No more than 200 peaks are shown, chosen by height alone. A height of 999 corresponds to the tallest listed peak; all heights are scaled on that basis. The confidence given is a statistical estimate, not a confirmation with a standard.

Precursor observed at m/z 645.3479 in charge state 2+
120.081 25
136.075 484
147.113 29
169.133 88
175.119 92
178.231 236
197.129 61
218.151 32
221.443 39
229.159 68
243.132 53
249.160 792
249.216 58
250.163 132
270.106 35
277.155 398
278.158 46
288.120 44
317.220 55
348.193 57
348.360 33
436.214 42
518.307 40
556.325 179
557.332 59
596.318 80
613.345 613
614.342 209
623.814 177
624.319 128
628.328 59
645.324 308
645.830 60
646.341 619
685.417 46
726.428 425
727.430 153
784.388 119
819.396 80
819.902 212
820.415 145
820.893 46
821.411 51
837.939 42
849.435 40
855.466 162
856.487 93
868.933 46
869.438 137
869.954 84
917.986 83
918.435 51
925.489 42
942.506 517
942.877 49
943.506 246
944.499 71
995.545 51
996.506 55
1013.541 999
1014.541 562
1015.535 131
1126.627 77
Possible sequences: {"YLASELGPQGVR": 0.99}
Modifications: none
Formula: C57H92N16O18
Calculated mass: 1288.6776 Da
Precursor mass error: +2.9 ppm
Cleavages seen: 8 of 11
Source protein: Uncharacterized protein (I4F81_002949, A0ACC3BRK1)
Location: 244-255
Measured neutral mass: 1288.681 Da
Residues whose order the peaks leave open: P8-V11
Fragment annotation: 136.075 imm. Y; 175.119 y1+; 243.132 internal EL; 249.160 a2+; 250.163 a2+ M+1; 277.155 b2+; 278.158 b2+ M+1; 288.120 internal ASE; 348.193 b3+; 556.325 y5+; 557.332 y5+ M+1; 596.318 y6-NH3+; 613.345 y6+; 726.428 y7+; 727.430 y7+ M+1; 855.466 y8+; 925.489 y9-NH3+; 942.506 y9+; 943.506 y9+ M+1; 996.506 y10-NH3+; 1013.541 y10+; 1014.541 y10+ M+1; 1126.627 y11+

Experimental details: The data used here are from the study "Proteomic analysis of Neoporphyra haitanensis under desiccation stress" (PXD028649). The sample analysed here came from Pyropia haitanensis. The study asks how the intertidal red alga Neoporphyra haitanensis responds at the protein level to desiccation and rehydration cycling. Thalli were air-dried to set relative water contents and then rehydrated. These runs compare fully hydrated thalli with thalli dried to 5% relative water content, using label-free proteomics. The sample: material: thalli; treatment: hydrated (control). Proteolysis was carried out with trypsin. Data were collected with HCD fragmentation on Orbitrap Fusion Lumos.